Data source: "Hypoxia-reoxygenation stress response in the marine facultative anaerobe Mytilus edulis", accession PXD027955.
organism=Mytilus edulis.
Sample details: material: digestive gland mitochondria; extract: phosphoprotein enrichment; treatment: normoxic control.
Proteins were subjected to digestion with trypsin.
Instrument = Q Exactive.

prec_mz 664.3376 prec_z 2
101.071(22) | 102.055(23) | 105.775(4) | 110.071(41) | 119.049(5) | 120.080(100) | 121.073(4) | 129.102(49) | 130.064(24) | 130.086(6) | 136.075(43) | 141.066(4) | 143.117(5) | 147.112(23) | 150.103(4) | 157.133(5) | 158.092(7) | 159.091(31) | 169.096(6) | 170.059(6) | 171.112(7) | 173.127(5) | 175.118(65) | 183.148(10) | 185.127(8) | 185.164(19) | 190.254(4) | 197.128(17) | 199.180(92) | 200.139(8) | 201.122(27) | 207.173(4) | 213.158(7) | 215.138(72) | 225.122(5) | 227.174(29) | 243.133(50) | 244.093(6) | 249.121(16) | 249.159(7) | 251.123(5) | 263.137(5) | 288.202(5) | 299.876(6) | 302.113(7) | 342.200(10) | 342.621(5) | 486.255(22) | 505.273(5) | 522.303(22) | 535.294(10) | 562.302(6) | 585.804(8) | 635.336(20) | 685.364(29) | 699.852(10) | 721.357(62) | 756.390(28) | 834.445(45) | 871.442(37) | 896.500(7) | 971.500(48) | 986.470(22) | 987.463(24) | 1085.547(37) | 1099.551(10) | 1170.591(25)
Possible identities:
* EIVDWYYAIR: high
Formula: C64H90N14O17
Monoisotopic mass: 1326.6608 Da
Precursor error: -0.1 ppm
Explained intensity: 33%
Bond coverage: 7 of 9
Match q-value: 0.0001
From protein: ADP-ribosylation factor GTPase-activating protein AGD12,Probable ADP-ribosylation factor GTPase-activating protein AGD13 (MEDL_34579, A0A8S3ST70)
Protein's organism: Mytilus edulis
Residues the ladder does not order: E1-I2, Y7-A8
Explained peaks:
  215.138 a2
  175.118 y1
  243.133 b2
  136.075 immonium Y
  1085.547 y8
  871.442 y6
  159.091 immonium W
  685.364 y5
  102.055 a1
  986.470 y7
  522.303 y4
  342.200 b3
  158.092 y1-NH3
  505.273 y4-NH3
  225.122 b2-H2O
  288.202 y2